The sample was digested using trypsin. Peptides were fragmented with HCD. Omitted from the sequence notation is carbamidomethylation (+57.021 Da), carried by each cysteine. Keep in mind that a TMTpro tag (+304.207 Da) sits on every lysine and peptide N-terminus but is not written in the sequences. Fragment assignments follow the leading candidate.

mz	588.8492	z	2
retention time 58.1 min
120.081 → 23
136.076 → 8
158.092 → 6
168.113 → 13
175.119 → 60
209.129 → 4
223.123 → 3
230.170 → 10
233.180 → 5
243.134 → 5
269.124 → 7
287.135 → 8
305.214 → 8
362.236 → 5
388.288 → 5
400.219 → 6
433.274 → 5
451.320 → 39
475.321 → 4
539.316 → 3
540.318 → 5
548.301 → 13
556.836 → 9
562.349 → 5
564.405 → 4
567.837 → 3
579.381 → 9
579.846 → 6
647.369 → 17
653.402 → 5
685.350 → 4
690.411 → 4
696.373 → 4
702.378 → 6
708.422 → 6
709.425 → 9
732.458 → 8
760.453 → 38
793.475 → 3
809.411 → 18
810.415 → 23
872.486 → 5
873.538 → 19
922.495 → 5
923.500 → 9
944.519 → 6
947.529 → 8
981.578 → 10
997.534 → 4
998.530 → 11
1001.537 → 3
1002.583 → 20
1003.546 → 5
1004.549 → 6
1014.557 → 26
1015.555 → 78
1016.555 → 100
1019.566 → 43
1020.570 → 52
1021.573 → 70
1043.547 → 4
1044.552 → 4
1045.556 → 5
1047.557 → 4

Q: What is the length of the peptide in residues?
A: The peptide is 8 residues long.

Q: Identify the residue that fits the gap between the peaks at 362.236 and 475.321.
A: The interval measures 113.085 and matches leucine or isoleucine (L/I), residue mass 113.084.

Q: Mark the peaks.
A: 175.119: y1, 702.378: y6, 362.236: b1, 475.321: b2, 647.369: b4, 760.453: b5, 873.538: b6, 1002.583: b7, 158.092: y1-NH3, 287.135: y2-NH3, 400.219: y3-NH3, 685.350: y6-NH3, 562.349: a3, 732.458: a5, 579.846: prec-H2O 2+, 305.214: tag ion

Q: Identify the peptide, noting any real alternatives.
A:
1. GLDGLLER (prob. 0.99)

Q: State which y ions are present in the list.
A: y1 and y6.

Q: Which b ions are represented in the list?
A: b1, b2, b4, b5, b6 and b7.

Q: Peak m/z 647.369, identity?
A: The peak at m/z 647.369 is b4: the first 4 residues (GLDG), charge 1+.

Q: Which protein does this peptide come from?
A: Fructose-bisphosphate aldolase C (Aldoc, P05063), residues 127 to 134.